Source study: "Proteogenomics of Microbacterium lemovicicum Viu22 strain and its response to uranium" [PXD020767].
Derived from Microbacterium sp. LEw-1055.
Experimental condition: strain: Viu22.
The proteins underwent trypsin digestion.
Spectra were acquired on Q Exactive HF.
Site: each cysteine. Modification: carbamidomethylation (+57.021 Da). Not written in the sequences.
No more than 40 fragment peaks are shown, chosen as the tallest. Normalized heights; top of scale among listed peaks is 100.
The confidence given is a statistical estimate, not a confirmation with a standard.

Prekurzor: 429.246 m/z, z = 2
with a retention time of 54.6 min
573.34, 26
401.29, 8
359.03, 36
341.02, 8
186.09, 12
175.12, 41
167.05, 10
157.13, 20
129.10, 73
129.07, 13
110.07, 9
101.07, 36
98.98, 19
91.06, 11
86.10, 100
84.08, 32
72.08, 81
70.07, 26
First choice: GAGVGDLLR - confident, 99%
Modifications: none
Elemental formula: C36H64N12O12
Backbone bonds with an ion: 5 of 8
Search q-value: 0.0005
Measured neutral mass: 856.477 Da
Assignments:
72.08	imm. V
86.10	imm. L/I
101.07	a2
129.07	b2
175.12	y1
186.09	b3
401.29	y3
573.34	y5